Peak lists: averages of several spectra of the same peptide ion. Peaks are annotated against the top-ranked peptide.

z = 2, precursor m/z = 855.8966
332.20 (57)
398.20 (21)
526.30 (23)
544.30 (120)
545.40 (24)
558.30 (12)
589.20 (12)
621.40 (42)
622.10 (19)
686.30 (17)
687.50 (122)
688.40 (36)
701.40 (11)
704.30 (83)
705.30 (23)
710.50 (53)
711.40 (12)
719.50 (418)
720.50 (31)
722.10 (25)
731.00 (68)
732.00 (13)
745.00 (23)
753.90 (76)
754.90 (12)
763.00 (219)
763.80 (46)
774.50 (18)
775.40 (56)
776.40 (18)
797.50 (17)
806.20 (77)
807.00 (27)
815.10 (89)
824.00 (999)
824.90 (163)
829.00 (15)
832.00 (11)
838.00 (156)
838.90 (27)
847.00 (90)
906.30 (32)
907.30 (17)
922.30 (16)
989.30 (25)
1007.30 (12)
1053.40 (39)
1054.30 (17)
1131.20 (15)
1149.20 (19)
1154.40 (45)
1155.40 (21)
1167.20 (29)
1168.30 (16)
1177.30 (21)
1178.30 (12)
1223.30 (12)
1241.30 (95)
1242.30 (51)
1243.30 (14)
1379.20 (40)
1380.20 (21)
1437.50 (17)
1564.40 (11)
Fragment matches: 332.20 = y3 +GKK | 544.30 = y5 +PD | 704.30 = y6 +C[Carbamidomethyl] | 775.40 = y7 +A | 906.30 = y8 +M | 1053.40 = y9 +M[Oxidation] | 1154.40 = y10 +T | 1241.30 = y11 +S | 621.40 = y11(2+) | 719.50 = y13(2+) +PV | 763.00 = y14(2+) +S | 526.30 = y5-18 | 753.90 = y14-18(2+) | 989.30 = b10-18 | 847.00 = precursor-18(2+) | 545.40 = y5 iso1 | 705.30 = y6 iso1 | 776.40 = y7 iso1 | 907.30 = y8 iso1 | 1054.30 = y9 iso1 | 1155.40 = y10 iso1 | 1242.30 = y11 iso1
Potential peptides:
  VSSPVSTM[Oxidation]MAC[Carbamidomethyl]PDGKK	65%
  VSSPVSTMM[Oxidation]AC[Carbamidomethyl]PDGKK	35%
The site of the modification is ambiguous.
Protein's organism: Escherichia coli

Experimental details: The sample comes from Escherichia coli. Dissociation method: CID. Low-resolution MS/MS; allow 0.5 m/z on fragment masses.